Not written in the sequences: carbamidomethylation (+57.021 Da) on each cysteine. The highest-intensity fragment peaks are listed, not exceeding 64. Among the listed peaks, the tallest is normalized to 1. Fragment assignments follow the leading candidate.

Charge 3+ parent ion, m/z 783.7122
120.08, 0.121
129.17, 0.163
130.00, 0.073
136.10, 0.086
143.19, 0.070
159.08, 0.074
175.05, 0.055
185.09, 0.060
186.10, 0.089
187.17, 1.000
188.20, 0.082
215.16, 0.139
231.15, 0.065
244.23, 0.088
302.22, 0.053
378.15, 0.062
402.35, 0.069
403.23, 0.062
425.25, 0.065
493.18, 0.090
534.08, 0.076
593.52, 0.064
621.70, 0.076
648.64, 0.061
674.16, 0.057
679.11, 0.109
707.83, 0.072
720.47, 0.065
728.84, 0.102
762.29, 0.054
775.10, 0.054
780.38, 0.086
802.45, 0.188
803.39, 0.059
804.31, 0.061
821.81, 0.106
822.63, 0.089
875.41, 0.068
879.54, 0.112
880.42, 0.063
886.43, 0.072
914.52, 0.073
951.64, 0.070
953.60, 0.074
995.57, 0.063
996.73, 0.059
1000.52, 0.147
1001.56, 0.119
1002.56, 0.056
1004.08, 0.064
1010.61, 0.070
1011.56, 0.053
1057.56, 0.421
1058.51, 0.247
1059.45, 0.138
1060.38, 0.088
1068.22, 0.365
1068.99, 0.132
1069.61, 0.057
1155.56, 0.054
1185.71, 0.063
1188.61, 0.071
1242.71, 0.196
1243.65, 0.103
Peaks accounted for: 187.17: a2+ | 1057.56: y11+ | 1068.22: y20++ | 1058.51: y11+ 13C | 1242.71: y13+ | 802.45: y8+ | 129.17: y1-H2O+ | 1000.52: y10+ | 215.16: b2+ | 120.08: imm(F) | 1001.56: y10+ 13C | 879.54: y17++ | 821.81: y16++ | 1243.65: y13+ 13C | 728.84: y15++ | 244.23: y2+ | 159.08: imm(W) | 886.43: y9-NH3+ | 1010.61: y19++ | 402.35: y4+ | 875.41: b7-H2O+ | 593.52: y12++ | 1185.71: y12+ | 803.39: y8+ 13C | 302.22: a3+
Interpretation: TIDDFDWTLGKGPTPSESTGPK - 99%
Precursor mass error: -1.0 ppm
Share of listed intensity explained: 60%
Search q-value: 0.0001
Protein's organism: Exaiptasia diaphana
Observed mass: 2348.115 Da
Order taken from the database: T1-I2, D4-F5, T8-L9, P13-T14, P15-S18, T19-G20, P21-K22

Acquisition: Sample source (organism): Exaiptasia diaphana. Conditions of this sample: material: host tissue fraction (symbionts removed). The digesting enzyme was trypsin. For these measurements the instrument was Orbitrap Fusion Lumos and fragmentation was done by HCD. Fragment masses are of low resolution, good to about 0.5 m/z.